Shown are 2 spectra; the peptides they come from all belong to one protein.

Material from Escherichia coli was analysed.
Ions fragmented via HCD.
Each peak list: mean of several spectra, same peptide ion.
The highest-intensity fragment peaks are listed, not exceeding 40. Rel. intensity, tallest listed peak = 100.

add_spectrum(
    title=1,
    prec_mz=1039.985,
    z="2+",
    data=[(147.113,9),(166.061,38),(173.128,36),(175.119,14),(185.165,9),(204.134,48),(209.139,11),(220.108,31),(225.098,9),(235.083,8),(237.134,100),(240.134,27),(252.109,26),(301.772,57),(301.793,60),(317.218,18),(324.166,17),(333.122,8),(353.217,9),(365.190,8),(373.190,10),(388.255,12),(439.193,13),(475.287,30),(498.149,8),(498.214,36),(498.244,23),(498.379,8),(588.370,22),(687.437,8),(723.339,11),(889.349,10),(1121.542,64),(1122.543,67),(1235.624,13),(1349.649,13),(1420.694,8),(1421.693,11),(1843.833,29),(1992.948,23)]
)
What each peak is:
147.113	y1 +K
204.134	y2 +G
317.218	y3 +I
388.255	y4 +A
475.287	y5 +S
588.370	y6 +L
687.437	y7 +V
237.134	b2 +VH
324.166	b3 +S
439.193	b4 +D
889.349	b8
209.139	a2
Top candidate: VHSDMGFDANSC(cam)AVLSAIGK, 99%

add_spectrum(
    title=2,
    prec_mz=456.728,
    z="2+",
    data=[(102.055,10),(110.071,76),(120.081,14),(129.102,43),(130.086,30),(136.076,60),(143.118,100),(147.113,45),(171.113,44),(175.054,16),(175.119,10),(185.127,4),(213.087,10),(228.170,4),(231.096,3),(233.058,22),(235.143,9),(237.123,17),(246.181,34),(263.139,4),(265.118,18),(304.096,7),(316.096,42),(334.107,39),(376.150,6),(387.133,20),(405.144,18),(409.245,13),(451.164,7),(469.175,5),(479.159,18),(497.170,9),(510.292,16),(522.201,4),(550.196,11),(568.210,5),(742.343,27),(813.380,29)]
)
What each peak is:
147.113	y1 +K
246.181	y2 +V
409.245	y3 +Y
510.292	y4 +T
742.343	y6 +CE
813.380	y7 +A
171.113	b2 +VA
129.102	y1-18
130.086	y1-17
228.170	y2-18
143.118	a2
175.054	AC internal
213.087	ET-18 internal
231.096	ET internal
233.058	CE internal
235.143	YV-28 internal
237.123	TY-28 internal
263.139	YV internal
265.118	TY internal
304.096	ACE internal
316.096	CET-18 internal
334.107	CET internal
405.144	ACET internal
497.170	CETY internal
102.055	immonium E
136.076	immonium Y
Top candidate: VACETYVK, 99%

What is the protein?
S-adenosylmethionine synthase (metK, P0A817).

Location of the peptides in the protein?
VACETYVK (40-47), VHSDMGFDANSCAVLSAIGK (79-98).

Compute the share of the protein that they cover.
28 of its 384 residues (7%).